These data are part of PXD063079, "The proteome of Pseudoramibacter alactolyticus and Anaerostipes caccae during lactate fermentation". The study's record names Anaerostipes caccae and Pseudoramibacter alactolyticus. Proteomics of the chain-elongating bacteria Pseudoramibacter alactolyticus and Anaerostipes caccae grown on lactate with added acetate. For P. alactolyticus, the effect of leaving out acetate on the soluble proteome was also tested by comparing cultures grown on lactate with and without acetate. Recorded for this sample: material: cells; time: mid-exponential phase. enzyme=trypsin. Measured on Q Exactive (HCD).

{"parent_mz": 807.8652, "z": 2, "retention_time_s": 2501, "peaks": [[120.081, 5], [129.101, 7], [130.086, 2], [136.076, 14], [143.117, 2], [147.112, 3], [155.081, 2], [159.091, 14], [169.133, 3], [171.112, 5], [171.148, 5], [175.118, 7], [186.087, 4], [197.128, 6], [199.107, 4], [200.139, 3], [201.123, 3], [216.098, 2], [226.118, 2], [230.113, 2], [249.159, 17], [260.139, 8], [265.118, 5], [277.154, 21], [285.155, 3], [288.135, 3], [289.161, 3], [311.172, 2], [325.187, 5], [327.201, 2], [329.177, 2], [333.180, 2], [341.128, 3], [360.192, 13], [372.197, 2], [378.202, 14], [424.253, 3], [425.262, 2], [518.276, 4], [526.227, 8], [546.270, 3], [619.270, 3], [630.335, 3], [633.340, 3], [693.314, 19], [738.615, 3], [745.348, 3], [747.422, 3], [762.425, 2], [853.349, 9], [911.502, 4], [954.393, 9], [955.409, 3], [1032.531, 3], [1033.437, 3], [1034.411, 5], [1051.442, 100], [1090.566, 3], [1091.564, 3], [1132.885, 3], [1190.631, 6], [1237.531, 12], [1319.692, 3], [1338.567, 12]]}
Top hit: LYTWPTC[+57.0215]PFC[+57.0215]NR [very strong, 99%]
Theoretical neutral mass: 1613.7119 Da
Bonds covered: 8 of 11
From protein: Glutaredoxin (HMP0721_0858, E6MFU7)
Precursor neutral mass: 1613.716 Da
Fragment annotation: 1051.442 y8; 277.154 b2; 693.314 y5; 249.159 a2; 159.091 imm. W; 136.076 imm. Y; 378.202 b3; 360.192 b3-H2O; 1237.531 y9; 1338.567 y10; 954.393 y7; 853.349 y6; 526.227 y8++; 260.139 internal TW-CO; 175.118 y1; 120.081 imm. F; 265.118 internal YT; 1034.411 y8-NH3; 171.112 internal PT-CO; 199.107 internal PT; 1033.437 y8-H2O; 546.270 b4-H2O; 289.161 y2; 288.135 internal TW; 619.270 y9++